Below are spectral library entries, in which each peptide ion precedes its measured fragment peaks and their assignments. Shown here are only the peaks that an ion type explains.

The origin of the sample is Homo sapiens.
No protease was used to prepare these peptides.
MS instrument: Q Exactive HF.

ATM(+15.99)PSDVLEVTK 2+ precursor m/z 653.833
102.055 13 imm(E)
129.102 46 y1-H2O+
130.086 13 y1-NH3+
145.097 18 a2+
147.112 22 y1+
155.081 13 b2-H2O+
173.091 18 b2+
230.149 12 y2-H2O+
248.159 31 y2+
256.129 7 b3-CH4SO+
300.118 25 int PSD
302.115 21 b3-H2O+
320.127 8 b3+
342.201 9 int VLE
347.228 20 y3+
399.187 27 int PSDV
476.270 30 y4+
494.268 19 y9++
512.268 16 int PSDVL
558.784 9 y10-H2O++
589.352 16 y5+
621.829 7 parent-CH4SO++
622.333 8 parent-CH4SO++ isotope
641.314 38 int PSDVLE
688.413 16 y6+
803.438 13 y7+
890.468 17 y8+
987.531 100 y9+
Match probability: 0.99

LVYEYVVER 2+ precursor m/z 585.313
84.045 18 imm(E-H2O)
86.097 100 imm(L/I)
102.055 20 imm(E)
136.075 84 imm(Y)
175.118 15 y1+
185.164 62 a2+
201.123 3 int VE-CO
213.159 18 b2+
229.118 5 int VE
235.144 5 int VY-CO
263.139 3 int VY
265.117 18 int YE-CO
275.102 2 int YE-H2O
287.135 3 y2-NH3+
293.111 17 int YE
304.161 2 y2+
386.203 2 y3-NH3+
392.181 2 int VYE
403.229 6 y3+
456.177 6 int YEY
502.296 9 y4+
555.240 2 int VYEY
665.360 28 y5+
776.387 2 y6-H2O+
794.401 15 y6+
957.465 48 y7+
1056.539 5 y8+
Match probability: 0.99